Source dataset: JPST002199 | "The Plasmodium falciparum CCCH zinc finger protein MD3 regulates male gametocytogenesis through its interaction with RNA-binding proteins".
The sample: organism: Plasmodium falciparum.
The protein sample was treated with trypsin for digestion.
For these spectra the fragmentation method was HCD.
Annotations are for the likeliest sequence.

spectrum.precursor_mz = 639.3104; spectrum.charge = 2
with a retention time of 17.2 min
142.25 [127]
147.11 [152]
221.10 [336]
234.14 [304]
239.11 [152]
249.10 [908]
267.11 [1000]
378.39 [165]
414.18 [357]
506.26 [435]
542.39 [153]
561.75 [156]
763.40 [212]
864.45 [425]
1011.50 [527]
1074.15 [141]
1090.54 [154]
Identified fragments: 147.11 -> y1 +K, 234.14 -> y2 +S, 506.26 -> y5 +SNA, 763.40 -> y8 +SGI, 864.45 -> y9 +T, 1011.50 -> y10 +F, 267.11 -> b2 +EH, 414.18 -> b3 +F, 249.10 -> b2-H2O, 239.11 -> a2
Candidate sequences:
* EHFTSGISNASK: almost certain
Elemental formula: C54H84N16O20 | Monoisotopic mass: 1276.6048 Da | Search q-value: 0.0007 | Order not fixed by the main ion series: E1-H2, S5-I7, S8-A10